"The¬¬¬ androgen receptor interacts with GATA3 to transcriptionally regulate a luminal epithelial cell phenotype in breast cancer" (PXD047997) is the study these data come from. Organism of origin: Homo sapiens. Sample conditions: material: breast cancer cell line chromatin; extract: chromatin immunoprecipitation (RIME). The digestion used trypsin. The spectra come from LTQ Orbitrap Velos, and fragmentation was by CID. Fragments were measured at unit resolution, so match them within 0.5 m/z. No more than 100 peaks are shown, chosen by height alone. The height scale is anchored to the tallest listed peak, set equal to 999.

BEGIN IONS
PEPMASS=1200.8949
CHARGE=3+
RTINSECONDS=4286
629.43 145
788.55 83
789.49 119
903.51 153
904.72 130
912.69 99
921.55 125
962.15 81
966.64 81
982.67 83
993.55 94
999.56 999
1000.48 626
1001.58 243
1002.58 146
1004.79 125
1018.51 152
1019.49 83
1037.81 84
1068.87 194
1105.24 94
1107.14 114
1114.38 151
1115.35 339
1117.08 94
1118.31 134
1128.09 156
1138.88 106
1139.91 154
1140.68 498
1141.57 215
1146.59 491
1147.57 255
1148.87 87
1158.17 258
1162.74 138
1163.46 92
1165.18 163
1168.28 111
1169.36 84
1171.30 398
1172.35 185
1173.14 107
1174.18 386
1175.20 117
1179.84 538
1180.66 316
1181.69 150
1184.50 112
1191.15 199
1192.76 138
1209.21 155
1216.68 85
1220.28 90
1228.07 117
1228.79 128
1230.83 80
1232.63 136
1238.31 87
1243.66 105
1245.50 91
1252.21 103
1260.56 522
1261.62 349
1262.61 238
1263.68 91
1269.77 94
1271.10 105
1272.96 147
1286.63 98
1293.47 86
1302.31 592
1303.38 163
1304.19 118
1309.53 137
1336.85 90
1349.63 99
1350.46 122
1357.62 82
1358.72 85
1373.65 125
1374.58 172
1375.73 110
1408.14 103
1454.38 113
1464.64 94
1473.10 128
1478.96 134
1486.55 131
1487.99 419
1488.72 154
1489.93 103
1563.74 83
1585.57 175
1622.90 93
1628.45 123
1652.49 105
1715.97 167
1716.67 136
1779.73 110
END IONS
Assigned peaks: 788.55 -> y6; 999.56 -> y8 +PN; 1260.56 -> y10 +NM[+15.9949]; 1373.65 -> y11 +L; 1349.63 -> y22 2+; 1115.35 -> y27 3+; 903.51 -> b8; 1018.51 -> b9 +N[+0.9840]; 993.55 -> b17 2+; 1171.30 -> b20 2+ +EIL; 1350.46 -> b23 2+ +NM[+15.9949]P; 1146.59 -> y9 or b10; 1228.07 -> y20 2+ or b21 2+; 1000.48 -> y8 isotope; 1019.49 -> b9 isotope
Best candidate: ADAQQNKFN[+0.9840]KDQQSAFYEILNM[+15.9949]PNLNEEQR
Estimated confidence: 40%
Other candidates: ADAQQN[+0.9840]KFNKDQQSAFYEILNM[+15.9949]PNLNEEQR [15%]; ADAQ[+0.9840]QNKFNKDQQSAFYEILNM[+15.9949]PNLNEEQR [10%]; ADAQQ[+0.9840]NKFNKDQQSAFYEILNM[+15.9949]PNLNEEQR [5%]
Observed mass: 3599.663 Da